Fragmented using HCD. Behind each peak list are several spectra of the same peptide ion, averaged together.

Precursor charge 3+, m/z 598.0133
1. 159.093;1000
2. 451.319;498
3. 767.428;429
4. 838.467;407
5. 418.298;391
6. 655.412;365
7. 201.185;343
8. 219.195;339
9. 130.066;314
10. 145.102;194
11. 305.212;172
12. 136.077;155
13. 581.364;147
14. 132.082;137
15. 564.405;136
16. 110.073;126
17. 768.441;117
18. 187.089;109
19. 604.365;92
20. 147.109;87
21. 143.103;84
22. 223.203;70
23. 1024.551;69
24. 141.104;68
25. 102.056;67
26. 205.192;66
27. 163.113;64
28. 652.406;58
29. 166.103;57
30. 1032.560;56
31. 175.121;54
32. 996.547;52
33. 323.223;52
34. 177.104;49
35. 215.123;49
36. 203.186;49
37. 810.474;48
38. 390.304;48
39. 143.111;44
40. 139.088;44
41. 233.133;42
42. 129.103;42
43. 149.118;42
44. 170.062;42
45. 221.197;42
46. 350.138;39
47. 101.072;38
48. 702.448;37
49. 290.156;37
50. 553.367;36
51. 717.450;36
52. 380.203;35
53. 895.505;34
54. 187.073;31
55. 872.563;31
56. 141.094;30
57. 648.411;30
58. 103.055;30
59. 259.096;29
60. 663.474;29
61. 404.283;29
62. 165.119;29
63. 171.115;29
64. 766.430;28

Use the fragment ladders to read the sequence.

With a charge of 3+, the precursor at m/z 598.0133 amounts to 1791.018 Da as a neutral molecule.

b series, reading in from the N-terminus, initial value a proton (1.007):
b1 418.298: +417.291 = L/I with the terminal +304.21
b2 581.364: +163.066 = Y
b3 652.406: +71.042 = A
b4 767.428: +115.022 = D
b5 838.467: +71.039 = A
b6 1024.551: +186.084 = W
Taking water and the last b ion from MH+ leaves 749.46 = an open gap

These singly charged ions give only part of the sequence: (itraq8)-LYADAW[749.46]. Each L may be isoleucine.

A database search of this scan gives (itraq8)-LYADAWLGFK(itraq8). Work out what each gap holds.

LGFK(itraq8) weighs 749.474, for the gap of 749.46.
The whole peptide comes to 1791.018 Da, against 1791.018 measured.

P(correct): 99%
Marked peaks: imm Y (136.077); imm W (159.093); internal-LG (171.115); internal-AD (187.073); intact tag (305.212); internal-YAD (350.138); a1 (390.304); b1 (418.298); y1 (451.319); a2 (553.367); b2 (581.364); b3 (652.406); y3 (655.412); b4 (767.428); b4 isotope (768.441); a5 (810.474); b5 (838.467); a6 (996.547); b6 (1024.551)